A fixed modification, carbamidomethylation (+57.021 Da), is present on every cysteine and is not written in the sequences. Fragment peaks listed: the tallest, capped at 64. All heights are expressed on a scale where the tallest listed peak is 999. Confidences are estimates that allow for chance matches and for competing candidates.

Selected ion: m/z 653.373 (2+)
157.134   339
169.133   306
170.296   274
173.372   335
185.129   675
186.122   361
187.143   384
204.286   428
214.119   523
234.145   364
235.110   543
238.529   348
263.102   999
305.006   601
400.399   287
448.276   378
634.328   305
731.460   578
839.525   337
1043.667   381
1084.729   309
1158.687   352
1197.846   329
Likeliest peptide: FDVNVIGLTLSK 90%
Modified residues: none | Elemental formula: C60H100N14O18 | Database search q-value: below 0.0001 | Measured neutral mass: 1304.731 Da | Stretches of unproven order: V3-V5, I6-L8, T9-L10, S11-K12
Ions assigned: 234.15 -> y_2 +SK | 448.28 -> y_4 +TL | 731.46 -> y_7 +IGL | 1043.67 -> y_10 +VNV | 1158.69 -> y_11 +D | 263.10 -> b_2 +FD | 235.11 -> a_2

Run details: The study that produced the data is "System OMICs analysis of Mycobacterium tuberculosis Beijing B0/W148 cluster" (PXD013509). The biological material was derived from Mycobacterium tuberculosis. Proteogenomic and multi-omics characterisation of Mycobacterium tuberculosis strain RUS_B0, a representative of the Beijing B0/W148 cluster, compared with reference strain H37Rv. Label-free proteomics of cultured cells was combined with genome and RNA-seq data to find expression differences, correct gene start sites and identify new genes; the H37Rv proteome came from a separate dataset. Digest: trypsin. Run on Q Exactive.